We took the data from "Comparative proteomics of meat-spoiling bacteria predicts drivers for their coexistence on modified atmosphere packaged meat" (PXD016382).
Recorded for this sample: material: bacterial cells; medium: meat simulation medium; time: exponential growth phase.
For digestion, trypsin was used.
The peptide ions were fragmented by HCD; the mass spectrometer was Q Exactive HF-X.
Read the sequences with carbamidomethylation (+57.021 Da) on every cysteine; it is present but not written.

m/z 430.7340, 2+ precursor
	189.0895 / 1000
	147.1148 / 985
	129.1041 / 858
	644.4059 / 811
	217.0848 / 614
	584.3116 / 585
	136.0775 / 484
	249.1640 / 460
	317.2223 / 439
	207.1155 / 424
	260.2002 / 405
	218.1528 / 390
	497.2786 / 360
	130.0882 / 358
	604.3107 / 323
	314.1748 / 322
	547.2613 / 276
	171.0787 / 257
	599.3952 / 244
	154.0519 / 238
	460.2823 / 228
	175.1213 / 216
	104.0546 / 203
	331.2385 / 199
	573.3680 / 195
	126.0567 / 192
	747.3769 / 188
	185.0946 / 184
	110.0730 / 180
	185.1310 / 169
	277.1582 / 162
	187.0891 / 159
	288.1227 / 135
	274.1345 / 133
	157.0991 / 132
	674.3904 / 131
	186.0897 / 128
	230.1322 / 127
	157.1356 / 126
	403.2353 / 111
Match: IYSPVN[Ammonia-loss]GK [70%]
Peak annotations: 147.1148 [y1], 497.2786 [y5], 584.3116 [y6], 747.3769 [y7], 277.1582 [b2], 129.1041 [y1-18], 130.0882 [y1-17], 249.1640 [a2], 136.0775 [imm Y]